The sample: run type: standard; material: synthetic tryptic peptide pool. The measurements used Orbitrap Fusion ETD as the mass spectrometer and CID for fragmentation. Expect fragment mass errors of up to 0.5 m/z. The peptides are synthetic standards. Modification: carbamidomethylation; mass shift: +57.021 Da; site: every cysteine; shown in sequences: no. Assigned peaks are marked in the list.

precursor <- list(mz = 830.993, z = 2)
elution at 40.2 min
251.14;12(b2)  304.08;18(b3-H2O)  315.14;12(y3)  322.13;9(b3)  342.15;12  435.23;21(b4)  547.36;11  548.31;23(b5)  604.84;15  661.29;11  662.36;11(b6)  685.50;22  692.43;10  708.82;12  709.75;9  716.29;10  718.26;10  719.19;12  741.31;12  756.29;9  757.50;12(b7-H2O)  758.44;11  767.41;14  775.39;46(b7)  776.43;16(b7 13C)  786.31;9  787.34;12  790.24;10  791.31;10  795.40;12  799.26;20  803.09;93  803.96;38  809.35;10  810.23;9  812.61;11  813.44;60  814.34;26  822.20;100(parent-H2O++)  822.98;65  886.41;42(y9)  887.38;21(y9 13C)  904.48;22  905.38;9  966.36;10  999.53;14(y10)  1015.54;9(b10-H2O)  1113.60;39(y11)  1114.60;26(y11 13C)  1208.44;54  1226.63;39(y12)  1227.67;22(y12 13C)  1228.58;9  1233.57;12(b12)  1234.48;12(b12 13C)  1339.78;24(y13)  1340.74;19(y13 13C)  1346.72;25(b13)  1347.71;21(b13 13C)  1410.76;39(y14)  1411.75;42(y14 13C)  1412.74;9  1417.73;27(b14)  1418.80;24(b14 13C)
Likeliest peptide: HLAIINLGNSTVIAPK
Posterior probability: 50%
Other possibilities: HLALINLGNSTVIAPK (confidence 50%)
Mass alone cannot separate the I and L versions.
Observed mass: 1659.971 Da